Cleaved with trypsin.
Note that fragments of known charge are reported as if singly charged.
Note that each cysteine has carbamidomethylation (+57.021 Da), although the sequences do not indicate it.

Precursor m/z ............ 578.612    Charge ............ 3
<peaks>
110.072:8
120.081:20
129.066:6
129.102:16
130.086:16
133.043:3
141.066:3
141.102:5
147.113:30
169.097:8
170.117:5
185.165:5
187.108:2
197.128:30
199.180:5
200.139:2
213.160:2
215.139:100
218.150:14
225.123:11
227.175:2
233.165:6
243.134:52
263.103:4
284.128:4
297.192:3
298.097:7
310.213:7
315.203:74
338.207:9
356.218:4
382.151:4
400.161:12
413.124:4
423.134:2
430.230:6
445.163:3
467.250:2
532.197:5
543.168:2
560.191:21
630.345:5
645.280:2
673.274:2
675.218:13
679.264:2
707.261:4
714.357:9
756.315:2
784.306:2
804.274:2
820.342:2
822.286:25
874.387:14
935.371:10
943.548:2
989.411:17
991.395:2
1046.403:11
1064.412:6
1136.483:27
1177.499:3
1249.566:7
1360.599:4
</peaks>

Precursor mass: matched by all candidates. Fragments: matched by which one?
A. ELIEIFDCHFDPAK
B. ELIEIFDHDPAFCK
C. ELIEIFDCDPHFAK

Option A. Matches among the b and y ions: 11 for A, 8 for B and 9 for C.

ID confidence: 0.99
Ions assigned:
immonium H: 110.072
immonium F: 120.081
y1-H2O: 129.102
y1-NH3: 130.086
immonium C(cam): 133.043
int PA-CO: 141.102
y1: 147.113
int PA: 169.097
int LI-CO: 199.180
y2-H2O: 200.139
a2: 215.139
y2: 218.150
b2-H2O: 225.123
int LI: 227.175
b2: 243.134
int FD: 263.103
y3-H2O: 297.192
int CH: 298.097
y3: 315.203
b3-H2O: 338.207
b3: 356.218
int HFD: 400.161
int DCH: 413.124
int FDC: 423.134
y4: 430.230
int CHF: 445.163
b4-H2O: 467.250
int FDCH: 560.191
y6: 714.357
y7: 874.387
y8: 989.411
y9: 1136.483
y10: 1249.566
y11-H2O: 1360.599